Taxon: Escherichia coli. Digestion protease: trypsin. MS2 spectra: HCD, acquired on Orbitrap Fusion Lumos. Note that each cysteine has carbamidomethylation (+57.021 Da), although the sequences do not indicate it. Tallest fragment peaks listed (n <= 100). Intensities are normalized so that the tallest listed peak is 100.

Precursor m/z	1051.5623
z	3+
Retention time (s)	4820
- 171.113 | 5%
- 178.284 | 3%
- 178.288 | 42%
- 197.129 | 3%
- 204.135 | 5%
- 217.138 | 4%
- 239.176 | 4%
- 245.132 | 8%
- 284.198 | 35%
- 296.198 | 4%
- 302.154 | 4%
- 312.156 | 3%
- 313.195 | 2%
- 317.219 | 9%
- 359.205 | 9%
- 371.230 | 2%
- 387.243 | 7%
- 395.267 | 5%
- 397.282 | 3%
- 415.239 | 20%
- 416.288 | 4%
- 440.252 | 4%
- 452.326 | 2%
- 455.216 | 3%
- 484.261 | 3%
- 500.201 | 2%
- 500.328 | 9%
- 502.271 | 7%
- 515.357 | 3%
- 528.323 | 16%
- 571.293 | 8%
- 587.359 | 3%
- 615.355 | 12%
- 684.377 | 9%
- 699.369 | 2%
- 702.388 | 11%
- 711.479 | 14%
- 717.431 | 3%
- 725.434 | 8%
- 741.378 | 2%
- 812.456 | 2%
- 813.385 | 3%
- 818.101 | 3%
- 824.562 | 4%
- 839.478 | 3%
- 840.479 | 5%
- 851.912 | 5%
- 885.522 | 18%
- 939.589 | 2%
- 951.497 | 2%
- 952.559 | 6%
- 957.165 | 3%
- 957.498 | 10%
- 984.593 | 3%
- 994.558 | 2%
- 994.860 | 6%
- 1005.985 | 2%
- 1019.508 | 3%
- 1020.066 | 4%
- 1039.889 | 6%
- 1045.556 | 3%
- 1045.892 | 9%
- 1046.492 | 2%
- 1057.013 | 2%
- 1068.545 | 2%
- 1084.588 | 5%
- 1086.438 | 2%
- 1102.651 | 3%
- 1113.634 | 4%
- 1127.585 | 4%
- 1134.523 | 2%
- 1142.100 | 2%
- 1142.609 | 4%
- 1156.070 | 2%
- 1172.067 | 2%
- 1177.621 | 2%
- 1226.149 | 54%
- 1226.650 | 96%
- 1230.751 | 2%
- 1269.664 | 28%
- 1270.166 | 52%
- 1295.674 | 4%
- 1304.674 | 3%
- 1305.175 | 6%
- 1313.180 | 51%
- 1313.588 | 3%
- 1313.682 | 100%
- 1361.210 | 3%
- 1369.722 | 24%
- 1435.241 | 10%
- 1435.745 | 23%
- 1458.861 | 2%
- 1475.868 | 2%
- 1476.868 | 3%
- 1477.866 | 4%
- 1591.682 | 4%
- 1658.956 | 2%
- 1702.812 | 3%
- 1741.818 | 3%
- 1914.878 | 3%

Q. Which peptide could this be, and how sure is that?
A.
  GIIMLSSPADESFFAQLDKYDIPVVVIGK (confidence 99%)

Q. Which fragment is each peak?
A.
b2	171.113
y2	204.135
b3	284.198
internal-PVV	296.198
y3	317.219
a4	387.243
internal-PVVV	395.267
b4	415.239
y4	416.288
internal-PADES	500.201
a5	500.328
y5	515.357
b5	528.323
a6	587.359
b6	615.355
b7-18	684.377
b7	702.388
y7	711.479
y8	824.562
y9	939.589
y26^3	957.165
y27^3	994.860
y18^2	1020.066
p-18^3	1045.556
p-17^3	1045.892
y19^2	1084.588
y10	1102.651
y20^2	1142.100
y20^2 13C	1142.609
y21^2	1177.621
y22^2	1226.149
y22^2 13C	1226.650
y11	1230.751
y23^2	1269.664
y23^2 13C	1270.166
y24-17^2	1304.674
y24-17^2 13C	1305.175
y24^2	1313.180
y24^2 13C	1313.682
y25-17^2	1361.210
y25^2	1369.722
y26^2	1435.241
y26^2 13C	1435.745
y13	1458.861